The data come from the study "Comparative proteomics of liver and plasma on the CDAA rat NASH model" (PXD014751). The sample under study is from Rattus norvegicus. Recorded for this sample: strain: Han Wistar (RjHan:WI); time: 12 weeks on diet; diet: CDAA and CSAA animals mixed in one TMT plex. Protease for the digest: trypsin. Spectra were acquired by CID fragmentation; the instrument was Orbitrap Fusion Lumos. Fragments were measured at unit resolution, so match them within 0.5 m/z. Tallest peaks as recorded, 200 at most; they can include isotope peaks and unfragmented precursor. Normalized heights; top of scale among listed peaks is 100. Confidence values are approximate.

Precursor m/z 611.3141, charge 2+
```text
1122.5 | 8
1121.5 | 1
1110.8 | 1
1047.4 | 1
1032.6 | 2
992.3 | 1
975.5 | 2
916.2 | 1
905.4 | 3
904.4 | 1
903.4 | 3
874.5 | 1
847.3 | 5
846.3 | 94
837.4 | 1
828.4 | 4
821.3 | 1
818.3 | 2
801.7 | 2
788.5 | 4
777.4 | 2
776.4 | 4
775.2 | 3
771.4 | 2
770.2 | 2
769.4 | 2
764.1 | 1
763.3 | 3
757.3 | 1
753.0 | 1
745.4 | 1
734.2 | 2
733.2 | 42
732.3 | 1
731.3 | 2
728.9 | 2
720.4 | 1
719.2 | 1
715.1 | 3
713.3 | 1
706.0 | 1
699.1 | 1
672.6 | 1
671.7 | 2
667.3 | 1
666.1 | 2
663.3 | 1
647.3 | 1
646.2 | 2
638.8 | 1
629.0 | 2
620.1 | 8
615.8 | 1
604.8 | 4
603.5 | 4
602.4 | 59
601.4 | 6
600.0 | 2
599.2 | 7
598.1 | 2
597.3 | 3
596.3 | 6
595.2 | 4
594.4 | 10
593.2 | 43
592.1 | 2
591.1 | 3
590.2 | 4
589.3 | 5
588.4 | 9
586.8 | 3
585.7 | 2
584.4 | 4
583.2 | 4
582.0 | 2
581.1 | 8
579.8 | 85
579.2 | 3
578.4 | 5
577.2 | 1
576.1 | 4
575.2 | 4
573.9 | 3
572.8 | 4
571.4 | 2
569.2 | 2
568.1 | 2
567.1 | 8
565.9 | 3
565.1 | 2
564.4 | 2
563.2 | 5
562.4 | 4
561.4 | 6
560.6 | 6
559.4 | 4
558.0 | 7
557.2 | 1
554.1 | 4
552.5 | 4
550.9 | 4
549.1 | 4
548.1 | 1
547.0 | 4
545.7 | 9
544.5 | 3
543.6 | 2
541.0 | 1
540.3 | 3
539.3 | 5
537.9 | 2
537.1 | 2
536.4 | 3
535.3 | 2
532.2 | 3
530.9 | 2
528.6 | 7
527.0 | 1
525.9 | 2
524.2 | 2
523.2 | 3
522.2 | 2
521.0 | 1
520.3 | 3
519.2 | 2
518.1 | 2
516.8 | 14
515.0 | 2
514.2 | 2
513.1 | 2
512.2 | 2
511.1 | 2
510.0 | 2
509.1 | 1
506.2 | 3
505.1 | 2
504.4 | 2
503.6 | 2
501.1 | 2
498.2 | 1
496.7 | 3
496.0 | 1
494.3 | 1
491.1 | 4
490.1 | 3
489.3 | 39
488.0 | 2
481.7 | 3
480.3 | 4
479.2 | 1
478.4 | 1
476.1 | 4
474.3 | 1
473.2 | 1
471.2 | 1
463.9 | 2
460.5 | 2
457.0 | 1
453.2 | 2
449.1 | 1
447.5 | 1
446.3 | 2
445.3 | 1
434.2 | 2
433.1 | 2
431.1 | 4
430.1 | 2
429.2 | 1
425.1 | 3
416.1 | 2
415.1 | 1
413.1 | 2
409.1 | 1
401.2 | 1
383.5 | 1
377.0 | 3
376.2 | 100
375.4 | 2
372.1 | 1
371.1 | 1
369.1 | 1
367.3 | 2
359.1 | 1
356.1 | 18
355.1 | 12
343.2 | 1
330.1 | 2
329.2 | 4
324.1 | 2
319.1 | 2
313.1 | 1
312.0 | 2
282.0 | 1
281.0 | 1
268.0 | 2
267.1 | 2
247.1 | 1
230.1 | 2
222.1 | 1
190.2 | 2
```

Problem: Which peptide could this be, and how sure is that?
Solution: (+42.01)-M(+15.99)EDGELIK(+229.16)
Chance of being right: 0.99

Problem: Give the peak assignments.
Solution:
376.2,y1
489.3,y2
490.1,y2 iso1
491.1,b4
516.8,y7++
584.4,y3-H2O
620.1,b5
733.2,b6
734.2,b6 iso1
771.4,y5-NH3
788.5,y5
828.4,b7-H2O
846.3,b7
847.3,b7 iso1
903.4,y6
904.4,y6 iso1
1032.6,y7

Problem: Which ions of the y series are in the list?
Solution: y1, y2, y5, y6 and y7.

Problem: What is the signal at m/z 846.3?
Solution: The peak at m/z 846.3 is assigned to b7, which represents the first 7 residues (MEDGELI), charge 1+.

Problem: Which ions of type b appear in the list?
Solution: b4, b5, b6 and b7.